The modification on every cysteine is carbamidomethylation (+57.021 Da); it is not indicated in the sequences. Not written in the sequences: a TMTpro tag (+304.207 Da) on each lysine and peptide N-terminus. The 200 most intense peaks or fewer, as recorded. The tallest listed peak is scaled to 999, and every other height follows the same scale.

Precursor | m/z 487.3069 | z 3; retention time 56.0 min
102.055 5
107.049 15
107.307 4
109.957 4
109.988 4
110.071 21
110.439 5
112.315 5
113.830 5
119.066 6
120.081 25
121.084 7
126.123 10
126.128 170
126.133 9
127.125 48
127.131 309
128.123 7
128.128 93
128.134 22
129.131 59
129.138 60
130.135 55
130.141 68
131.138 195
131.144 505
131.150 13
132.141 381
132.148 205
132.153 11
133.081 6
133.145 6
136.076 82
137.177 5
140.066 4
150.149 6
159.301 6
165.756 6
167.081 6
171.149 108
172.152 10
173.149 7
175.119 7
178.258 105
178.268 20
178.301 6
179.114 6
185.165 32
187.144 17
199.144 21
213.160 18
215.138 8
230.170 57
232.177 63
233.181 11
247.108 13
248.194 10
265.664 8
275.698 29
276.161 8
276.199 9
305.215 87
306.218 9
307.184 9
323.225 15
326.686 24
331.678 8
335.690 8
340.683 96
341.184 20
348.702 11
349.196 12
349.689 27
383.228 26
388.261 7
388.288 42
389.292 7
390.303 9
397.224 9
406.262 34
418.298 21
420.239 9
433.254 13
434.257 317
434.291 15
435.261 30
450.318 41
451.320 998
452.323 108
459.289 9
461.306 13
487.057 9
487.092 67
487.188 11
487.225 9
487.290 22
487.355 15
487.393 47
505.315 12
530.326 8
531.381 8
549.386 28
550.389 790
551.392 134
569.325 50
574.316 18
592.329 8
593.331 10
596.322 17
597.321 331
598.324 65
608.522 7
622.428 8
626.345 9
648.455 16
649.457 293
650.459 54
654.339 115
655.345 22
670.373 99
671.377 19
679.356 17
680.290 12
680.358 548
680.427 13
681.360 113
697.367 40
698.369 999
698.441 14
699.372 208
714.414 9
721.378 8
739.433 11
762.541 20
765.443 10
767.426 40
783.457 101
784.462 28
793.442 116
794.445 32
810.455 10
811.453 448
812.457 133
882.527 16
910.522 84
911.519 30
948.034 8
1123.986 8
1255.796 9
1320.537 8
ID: EYTIVVK (confidence 50%); or EYTLVVK (confidence 50%)
What each peak is, taking the likeliest candidate: y_1 (451.320) | y_2 (550.389) | y_2^2+ (275.698) | y_3 (649.457) | y_4 (762.541) | b_1 (434.257) | b_2 (597.321) | b_3 (698.369) | b_4 (811.453) | b_5 (910.522) | y_1-17 (434.291) | y_6-17^2+ (505.315) | b_3-18 (680.358) | b_4-18 (793.442) | a_1 (406.262) | a_2 (569.325) | a_3 (670.373) | a_4 (783.457) | a_5 (882.527) | VV-28 internal (171.149) | IV-28 internal (185.165) | TI-28 internal (187.144) | VV internal (199.144) | IV internal (213.160) | TI internal (215.138) | immonium E (102.055) | immonium Y (136.076) | whole tag (305.215) | reporter ion (126.123) | reporter ion (126.128) | reporter ion (126.133) | reporter ion (127.125) | reporter ion (127.131) | reporter ion (128.123) | reporter ion (128.128) | reporter ion (128.134) | reporter ion (129.131) | reporter ion (129.138) | reporter ion (130.135) | reporter ion (130.141) | reporter ion (131.138) | reporter ion (131.144) | reporter ion (131.150) | reporter ion (132.141) | reporter ion (132.148) | reporter ion (132.153) | reporter ion (133.145) | VV-28 internal 13C (172.152) | y_2^2+ 13C (276.199) | whole tag 13C (306.218) | b_1 13C (435.261) | y_1 13C (452.323) | y_2 13C (551.392) | b_2 13C (598.324) | y_3 13C (650.459) | a_3 13C (671.377) | b_3-18 13C (681.360) | b_3 13C (699.372) | a_4 13C (784.462) | b_4-18 13C (794.445) | b_4 13C (812.457) | b_5 13C (911.519)

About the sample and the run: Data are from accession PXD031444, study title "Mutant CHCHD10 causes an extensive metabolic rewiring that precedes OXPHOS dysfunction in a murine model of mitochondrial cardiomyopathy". The sample analysed here came from Mus musculus. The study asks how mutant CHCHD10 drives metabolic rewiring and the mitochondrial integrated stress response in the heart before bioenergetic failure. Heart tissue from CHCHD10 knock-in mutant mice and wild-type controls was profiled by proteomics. Sample conditions: material: heart. Proteolytic enzyme: trypsin. The measurements used Orbitrap Fusion Lumos as the mass spectrometer and HCD for fragmentation.